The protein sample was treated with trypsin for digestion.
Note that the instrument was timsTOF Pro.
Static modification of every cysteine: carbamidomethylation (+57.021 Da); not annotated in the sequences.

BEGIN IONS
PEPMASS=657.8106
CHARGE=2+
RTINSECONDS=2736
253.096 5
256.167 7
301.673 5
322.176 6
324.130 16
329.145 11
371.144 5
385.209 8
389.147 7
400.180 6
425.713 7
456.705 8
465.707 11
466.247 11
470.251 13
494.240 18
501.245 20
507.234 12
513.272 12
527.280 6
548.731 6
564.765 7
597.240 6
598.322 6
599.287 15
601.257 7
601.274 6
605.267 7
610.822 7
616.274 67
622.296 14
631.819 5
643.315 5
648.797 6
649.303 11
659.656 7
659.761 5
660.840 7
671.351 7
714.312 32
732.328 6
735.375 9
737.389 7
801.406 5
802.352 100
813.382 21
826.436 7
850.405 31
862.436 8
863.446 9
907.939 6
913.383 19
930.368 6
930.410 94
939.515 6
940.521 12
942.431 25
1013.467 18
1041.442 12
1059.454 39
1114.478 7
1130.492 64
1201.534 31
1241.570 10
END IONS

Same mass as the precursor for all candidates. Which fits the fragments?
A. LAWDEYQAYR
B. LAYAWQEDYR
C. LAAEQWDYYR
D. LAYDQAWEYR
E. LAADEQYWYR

Which one? C, LAAEQWDYYR.

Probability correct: 0.99
What each peak is: 256.167: b3; 329.145: internal-AEQ; 385.209: b4; 456.705: y6-H2O++; 465.707: y6++; 501.245: y3; 513.272: b5; 601.274: y9++; 616.274: y4; 648.797: prec-H2O++; 649.303: prec-NH3++; 802.352: y5; 913.383: y6-NH3; 930.410: y6; 1041.442: y7-H2O; 1059.454: y7; 1130.492: y8; 1201.534: y9